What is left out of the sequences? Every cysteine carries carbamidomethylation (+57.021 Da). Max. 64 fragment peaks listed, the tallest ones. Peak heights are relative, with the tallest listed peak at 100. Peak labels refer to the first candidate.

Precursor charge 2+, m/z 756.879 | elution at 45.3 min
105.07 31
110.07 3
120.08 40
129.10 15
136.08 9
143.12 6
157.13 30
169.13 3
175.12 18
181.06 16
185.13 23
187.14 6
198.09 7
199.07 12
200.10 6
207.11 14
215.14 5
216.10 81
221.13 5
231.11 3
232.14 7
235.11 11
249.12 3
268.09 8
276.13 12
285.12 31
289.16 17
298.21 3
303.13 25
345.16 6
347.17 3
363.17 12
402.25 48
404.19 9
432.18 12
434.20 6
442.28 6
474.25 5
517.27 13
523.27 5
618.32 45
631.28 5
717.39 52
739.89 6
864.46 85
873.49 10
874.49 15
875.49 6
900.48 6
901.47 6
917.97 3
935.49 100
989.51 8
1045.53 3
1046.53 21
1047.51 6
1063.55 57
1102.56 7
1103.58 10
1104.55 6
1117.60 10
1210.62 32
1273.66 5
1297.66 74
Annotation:
- y1, 175.12
- y2, 232.14
- y3, 289.16
- y4, 402.25
- y5, 517.27
- y6, 618.32
- y7, 717.39
- y8, 864.46
- y9, 935.49
- y10, 1063.55
- y11, 1210.62
- y12, 1297.66
- b2, 216.10
- b3, 303.13
- y10-NH3, 1046.53
- y10-H2O++, 523.27
- b2-H2O, 198.09
- b2-NH3, 199.07
- b3-H2O, 285.12
- b4-H2O, 432.18
- b6-H2O, 631.28
- internal QA, 200.10
- internal SF-CO, 207.11
- internal SF, 235.11
- internal FQ, 276.13
- internal QSF-H2O, 345.16
- internal FQA, 347.17
- internal QSF, 363.17
- internal SFQA, 434.20
- F immonium, 120.08
Matches:
  SQSFQAFVTDLGGR, 99%
Formula: C66H101N19O22; Monoisotopic mass: 1511.7369 Da; Explained intensity: 74%; Bonds covered: 12 of 13; Observed mass: 1511.743 Da; Order not fixed by the main ion series: S1-Q2

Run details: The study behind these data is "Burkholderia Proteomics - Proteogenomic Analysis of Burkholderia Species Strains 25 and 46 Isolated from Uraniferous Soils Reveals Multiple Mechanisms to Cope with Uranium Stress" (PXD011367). Origin (species): Burkholderia sp. H5.7(2011). Two Burkholderia strains isolated from uranium-contaminated soil were grown in microcosms with or without uranyl nitrate to study how they cope with uranium stress. Cell proteomes from treated and untreated cultures at day 1, the time of maximum uranium depletion, were compared by label-free shotgun proteomics alongside genome sequencing. The sample: strain: SRS-46; genome: SAMN08567954; material: cells; treatment: untreated (no uranium); dose: 0 µM uranium; time: 1 day; medium: 4 M medium with 0.04% yeast extract. The peptides come from proteins digested with trypsin. Source instrument: Q Exactive.